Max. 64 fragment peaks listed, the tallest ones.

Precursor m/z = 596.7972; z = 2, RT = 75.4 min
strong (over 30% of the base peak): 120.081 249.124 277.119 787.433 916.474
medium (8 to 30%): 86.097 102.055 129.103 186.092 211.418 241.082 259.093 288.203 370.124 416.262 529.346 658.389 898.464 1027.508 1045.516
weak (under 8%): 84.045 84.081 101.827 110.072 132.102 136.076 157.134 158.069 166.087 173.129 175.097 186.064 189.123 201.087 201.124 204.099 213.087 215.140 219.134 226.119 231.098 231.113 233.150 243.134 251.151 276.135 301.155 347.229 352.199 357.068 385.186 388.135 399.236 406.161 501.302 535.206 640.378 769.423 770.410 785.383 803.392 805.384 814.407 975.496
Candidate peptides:
1. FEEEELQRL (confidence 99%)
Molecular formula: C52H81N13O19
Share of listed intensity explained: 82%
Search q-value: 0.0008
Organism: Homo sapiens
Order taken from the database: none
Peaks accounted for: immonium E-H2O (84.05) | immonium L/I (86.10) | immonium E (102.06) | immonium F (120.08) | y1 (132.10) | internal EL-CO (215.14) | internal EE-CO (231.10) | internal EE-H2O (241.08) | internal EL (243.13) | a2 (249.12) | internal EE (259.09) | b2 (277.12) | y2 (288.20) | internal EEE-H2O (370.12) | internal EEE (388.14) | y3-NH3 (399.24) | b3 (406.16) | y3 (416.26) | y4 (529.35) | b4 (535.21) | y5-H2O (640.38) | y5 (658.39) | y6-H2O (769.42) | y6-NH3 (770.41) | y6 (787.43) | y7-H2O (898.46) | y7 (916.47) | y8-H2O (1027.51) | y8 (1045.52)

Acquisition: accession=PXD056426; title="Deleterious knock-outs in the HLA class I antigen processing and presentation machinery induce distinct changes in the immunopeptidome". Source species: Homo sapiens. Conditions of this sample: strain: HAP1; material: cultured cells; extract: HLA class I immunopeptides (W6/32 immunoprecipitation). The peptides were not produced by a protease digestion step. Peptides were fragmented with HCD and the spectra were recorded on Q Exactive HF.